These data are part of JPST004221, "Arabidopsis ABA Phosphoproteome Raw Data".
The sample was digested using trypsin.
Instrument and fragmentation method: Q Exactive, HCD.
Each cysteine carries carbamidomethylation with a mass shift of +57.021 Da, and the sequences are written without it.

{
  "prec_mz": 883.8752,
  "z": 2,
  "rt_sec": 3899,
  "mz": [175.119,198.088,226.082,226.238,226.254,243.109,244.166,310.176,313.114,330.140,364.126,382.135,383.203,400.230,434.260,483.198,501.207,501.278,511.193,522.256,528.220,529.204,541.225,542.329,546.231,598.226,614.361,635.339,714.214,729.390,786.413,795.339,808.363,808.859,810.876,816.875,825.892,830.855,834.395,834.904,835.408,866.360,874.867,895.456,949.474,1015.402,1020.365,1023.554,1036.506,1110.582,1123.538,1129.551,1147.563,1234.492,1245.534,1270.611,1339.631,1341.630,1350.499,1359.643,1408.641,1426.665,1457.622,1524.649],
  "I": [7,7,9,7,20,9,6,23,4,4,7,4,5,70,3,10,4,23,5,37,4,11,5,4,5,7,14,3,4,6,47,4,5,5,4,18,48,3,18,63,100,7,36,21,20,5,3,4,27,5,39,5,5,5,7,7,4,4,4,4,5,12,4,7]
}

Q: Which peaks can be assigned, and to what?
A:
mz,ion
175.12,y(1)+
400.23,y(3)+
501.28,y(4)+
614.36,y(5)+
729.39,y(6)+
786.41,y(7)+
949.47,y(8)+
1036.51,y(9)+
1123.54,y(10)+
1270.61,y(11)+
1524.65,y(13)+
243.11,b(2)+
330.14,b(3)+
383.20,y(3)-NH3+
1339.63,y(12)-H3PO4+
1426.67,y(13)-H3PO4+
226.08,b(2)-NH3+
313.11,b(3)-NH3+
546.23,b(5)-H3PO4+
714.21,b(6)-NH3+
1350.50,b(12)-NH3+
874.87,parent-H2O++

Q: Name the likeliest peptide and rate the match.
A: QNSS(+79.97)FSSYGDLTPQR
How sure: very high, 99%
Close rivals: nothing close

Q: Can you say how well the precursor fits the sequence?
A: Against the calculated m/z of 883.8727, the error is +2.8 ppm.

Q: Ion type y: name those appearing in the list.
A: y1, y3, y4, y5, y6, y7, y8, y9, y10, y11 and y13.

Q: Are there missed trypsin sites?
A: Count: 0.